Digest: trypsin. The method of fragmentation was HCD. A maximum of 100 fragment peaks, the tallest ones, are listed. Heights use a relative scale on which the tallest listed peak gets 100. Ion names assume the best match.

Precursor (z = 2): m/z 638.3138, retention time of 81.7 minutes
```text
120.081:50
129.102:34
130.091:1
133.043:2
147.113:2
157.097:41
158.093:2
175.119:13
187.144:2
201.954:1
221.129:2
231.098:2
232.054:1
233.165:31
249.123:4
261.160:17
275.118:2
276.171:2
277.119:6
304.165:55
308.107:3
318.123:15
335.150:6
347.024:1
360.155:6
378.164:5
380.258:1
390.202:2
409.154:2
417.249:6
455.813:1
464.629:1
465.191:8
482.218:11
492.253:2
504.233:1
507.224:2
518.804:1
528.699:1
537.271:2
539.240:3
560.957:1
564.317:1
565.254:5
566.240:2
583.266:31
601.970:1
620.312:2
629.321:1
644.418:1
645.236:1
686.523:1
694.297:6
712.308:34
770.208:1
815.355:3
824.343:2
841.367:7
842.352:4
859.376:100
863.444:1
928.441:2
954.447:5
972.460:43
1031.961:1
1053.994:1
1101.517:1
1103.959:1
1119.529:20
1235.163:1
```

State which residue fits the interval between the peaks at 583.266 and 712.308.
For a gap of 129.042, the match is glutamate (E), with residue mass 129.043.

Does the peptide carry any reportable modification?
Yes. Modification list: carbamylation on the N-terminus and carbamidomethylation on C8.

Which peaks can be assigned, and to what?
175.119 y1; 335.150 y2; 482.218 y3; 583.266 y4; 712.308 y5; 859.376 y6; 972.460 y7; 1119.529 y8; 157.097 b1; 304.165 b2; 417.249 b3; 564.317 b4; 1101.517 b8; 158.093 y1-NH3; 318.123 y2-NH3; 465.191 y3-NH3; 565.254 y4-H2O; 566.240 y4-NH3; 694.297 y5-H2O; 841.367 y6-H2O; 842.352 y6-NH3; 954.447 y7-H2O; 129.102 a1; 276.171 a2; 221.129 int. TF-CO; 231.098 int. ET; 233.165 int. FI-CO; 249.123 int. TF; 261.160 int. FI; 277.119 int. FE; 308.107 int. FC[+57.0215]; 360.155 int. FET-H2O; 378.164 int. FET; 390.202 int. IFE; 409.154 int. TFC[+57.0215]; 537.271 int. FIFE; 120.081 imm F; 133.043 imm C(cam)

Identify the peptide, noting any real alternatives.
[+43.0058]-LFIFETFC[+57.0215]R - 99%

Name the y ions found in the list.
y1, y2, y3, y4, y5, y6, y7 and y8.

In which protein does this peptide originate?
Eukaryotic translation initiation factor 3 subunit E (EIF3E, P60228), residues 338 to 346.

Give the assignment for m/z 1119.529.
The peak at m/z 1119.529 comes from y8, that is, the last 8 residues (FIFETFCR), charge 1+.

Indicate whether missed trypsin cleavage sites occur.
Missed cleavages: none.